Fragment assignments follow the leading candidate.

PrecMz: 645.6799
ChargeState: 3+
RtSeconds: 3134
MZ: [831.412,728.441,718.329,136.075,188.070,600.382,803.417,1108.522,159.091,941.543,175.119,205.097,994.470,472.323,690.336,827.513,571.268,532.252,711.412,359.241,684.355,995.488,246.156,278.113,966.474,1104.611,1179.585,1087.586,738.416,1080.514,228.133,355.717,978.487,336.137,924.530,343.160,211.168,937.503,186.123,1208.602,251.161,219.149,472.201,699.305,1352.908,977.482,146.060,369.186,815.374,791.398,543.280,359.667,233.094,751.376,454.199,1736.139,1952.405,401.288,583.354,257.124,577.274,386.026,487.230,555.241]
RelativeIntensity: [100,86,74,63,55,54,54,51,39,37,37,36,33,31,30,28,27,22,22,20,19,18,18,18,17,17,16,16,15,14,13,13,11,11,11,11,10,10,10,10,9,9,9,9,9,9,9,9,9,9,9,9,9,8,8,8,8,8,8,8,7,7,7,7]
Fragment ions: y_1 at 175.119; y_2 at 246.156; y_3 at 359.241; y_4 at 472.323; y_5 at 600.382; y_6 at 728.441; y_7 at 827.513; y_8 at 941.543; y_9 at 1104.611; b_3 at 369.186; b_4 at 532.252; b_5 at 718.329; b_5^2 at 359.667; b_6 at 831.412; b_7 at 994.470; b_8 at 1108.522; y_5-NH3 at 583.354; y_6-NH3 at 711.412; y_8-NH3 at 924.530; y_9-NH3 at 1087.586; a_5 at 690.336; a_6 at 803.417; internal-VQ at 228.133; internal-QQ at 257.124; internal-YN at 278.113; internal-WIYN at 577.274; Imm-Y at 136.075; Imm-W at 159.091
Candidates, best first:
- (+26)-RGEYWIYNVQQILAR | leaning

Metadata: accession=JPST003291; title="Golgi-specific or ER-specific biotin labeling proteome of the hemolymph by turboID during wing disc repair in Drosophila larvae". Sample organism: Drosophila melanogaster. Conditions of this sample: material: larval hemolymph; genotype: fat body Mgat2-V5-TurboID (Golgi-targeted); treatment: wing disc ablation. The digest was prepared with trypsin. Acquisition details: instrument Q Exactive, fragmentation HCD.